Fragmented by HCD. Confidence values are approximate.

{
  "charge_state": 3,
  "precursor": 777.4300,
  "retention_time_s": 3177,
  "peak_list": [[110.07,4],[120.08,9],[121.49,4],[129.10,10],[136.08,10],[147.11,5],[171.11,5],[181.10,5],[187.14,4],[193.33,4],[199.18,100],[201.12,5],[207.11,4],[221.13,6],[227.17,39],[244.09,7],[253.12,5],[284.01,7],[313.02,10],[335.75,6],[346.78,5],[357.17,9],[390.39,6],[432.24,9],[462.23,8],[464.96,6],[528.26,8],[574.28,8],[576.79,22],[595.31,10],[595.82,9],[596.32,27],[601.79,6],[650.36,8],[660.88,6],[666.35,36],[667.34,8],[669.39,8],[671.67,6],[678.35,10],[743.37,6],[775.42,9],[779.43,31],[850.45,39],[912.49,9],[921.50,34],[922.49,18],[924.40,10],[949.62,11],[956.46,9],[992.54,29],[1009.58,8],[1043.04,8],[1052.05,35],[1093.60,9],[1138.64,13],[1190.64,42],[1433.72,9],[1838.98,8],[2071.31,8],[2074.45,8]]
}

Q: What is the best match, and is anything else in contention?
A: GLNVMRIINEPTAAAIAYGLDK
Match probability: 0.90

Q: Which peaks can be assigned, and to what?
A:
129.10,y_1-18
136.08,imm. Y
147.11,y_1
171.11,b_2
357.17,int INE
432.24,y_4
595.31,y_5
595.82,y_12^2
666.35,y_6
779.43,y_7
850.45,y_8
921.50,y_9
992.54,y_10
1093.60,y_11
1190.64,y_12
1433.72,y_14